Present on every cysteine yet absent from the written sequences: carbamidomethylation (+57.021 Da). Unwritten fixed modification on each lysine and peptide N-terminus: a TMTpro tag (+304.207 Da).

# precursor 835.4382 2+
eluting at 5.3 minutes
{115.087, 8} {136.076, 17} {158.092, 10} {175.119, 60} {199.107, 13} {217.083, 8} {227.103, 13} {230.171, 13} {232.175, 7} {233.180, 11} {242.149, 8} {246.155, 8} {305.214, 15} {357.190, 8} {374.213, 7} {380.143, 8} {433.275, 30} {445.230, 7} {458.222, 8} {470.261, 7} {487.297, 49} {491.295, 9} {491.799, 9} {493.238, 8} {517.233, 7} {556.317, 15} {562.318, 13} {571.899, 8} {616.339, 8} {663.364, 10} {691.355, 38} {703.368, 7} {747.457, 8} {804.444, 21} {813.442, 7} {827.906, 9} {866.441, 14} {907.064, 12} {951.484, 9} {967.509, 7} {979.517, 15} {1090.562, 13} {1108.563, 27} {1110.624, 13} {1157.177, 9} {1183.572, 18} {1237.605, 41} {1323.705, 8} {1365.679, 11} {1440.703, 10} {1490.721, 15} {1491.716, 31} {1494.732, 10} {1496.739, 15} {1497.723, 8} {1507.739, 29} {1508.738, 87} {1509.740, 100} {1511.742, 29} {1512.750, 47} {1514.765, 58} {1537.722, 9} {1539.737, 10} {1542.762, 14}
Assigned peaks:
y1 +R: 175.119
y2 +A: 246.155
y3 +Q: 374.213
y4 +L: 487.297
y5 +E: 616.339
y6 +S: 703.368
y7 +Y: 866.441
y8 +L: 979.517
y9 +E: 1108.563
y10 +E: 1237.605
b1 +Q: 433.275
b2 +E: 562.318
b3 +E: 691.355
b4 +L: 804.444
b5 +Y: 967.509
b7 +SE: 1183.572
y1-NH3: 158.092
y3-NH3: 357.190
y9-H2O: 1090.562
a3: 663.364
internal-YSE: 380.143
internal-SELQ: 458.222
immonium Y: 136.076
tag ion: 305.214
Best hit: QEELYSELQAR
Match probability: 99%
Formula: C66[13C]7H117N17[15N]2O25
Monoisotopic mass: 1668.8644 Da
Explained intensity: 39%
Backbone bonds with an ion: 10 of 10
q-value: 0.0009
Species: Homo sapiens

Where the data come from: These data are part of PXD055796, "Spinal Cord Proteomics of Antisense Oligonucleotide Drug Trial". Source species: Homo sapiens. Experimental condition: run type: fraction series; material: spinal cord tissue; extract: high-pH reversed-phase peptide fraction; fraction: 43. Digestion was done with trypsin. Instrument: Orbitrap Astral, HCD.